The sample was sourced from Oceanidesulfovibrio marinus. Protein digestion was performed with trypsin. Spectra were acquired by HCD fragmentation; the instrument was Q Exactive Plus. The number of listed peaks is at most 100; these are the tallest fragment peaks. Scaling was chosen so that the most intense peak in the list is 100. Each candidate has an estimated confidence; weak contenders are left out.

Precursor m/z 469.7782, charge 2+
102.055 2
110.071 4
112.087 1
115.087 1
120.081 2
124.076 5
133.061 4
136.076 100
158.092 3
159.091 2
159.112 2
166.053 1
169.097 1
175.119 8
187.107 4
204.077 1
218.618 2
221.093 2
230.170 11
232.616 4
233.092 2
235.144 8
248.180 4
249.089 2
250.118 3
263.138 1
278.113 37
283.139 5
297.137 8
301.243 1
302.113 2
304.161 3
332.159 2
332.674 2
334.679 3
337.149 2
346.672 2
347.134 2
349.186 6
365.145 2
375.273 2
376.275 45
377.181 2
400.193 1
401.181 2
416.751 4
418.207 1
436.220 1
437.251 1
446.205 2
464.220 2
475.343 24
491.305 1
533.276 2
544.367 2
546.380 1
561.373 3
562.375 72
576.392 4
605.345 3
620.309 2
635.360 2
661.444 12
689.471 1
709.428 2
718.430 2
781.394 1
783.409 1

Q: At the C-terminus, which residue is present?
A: It is lysine (K).

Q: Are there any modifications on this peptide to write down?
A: Yes (a TMT 6/10/11-plex tag on K7).

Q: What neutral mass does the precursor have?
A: Result 937.542 Da; calc: (m/z − 1.00728) × 2.

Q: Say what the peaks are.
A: y1 +K[TMT6plex] at 376.275, y2 +V at 475.343, y3 +S at 562.375, y4 +V at 661.444, b3 +GGY at 278.113, b4 +V at 377.181, y3-H2O at 544.367, b5-H2O at 446.205, a3 at 250.118, a4 at 349.186, VS-CO internal at 159.112, VS-H2O internal at 169.097, VS internal at 187.107, GY internal at 221.093, YV-CO internal at 235.144, YV internal at 263.138, imm Y at 136.076, cleaved tag at 230.170

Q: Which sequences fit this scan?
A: GGYVSVK[TMT6plex] 90%

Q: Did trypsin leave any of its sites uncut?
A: Zero.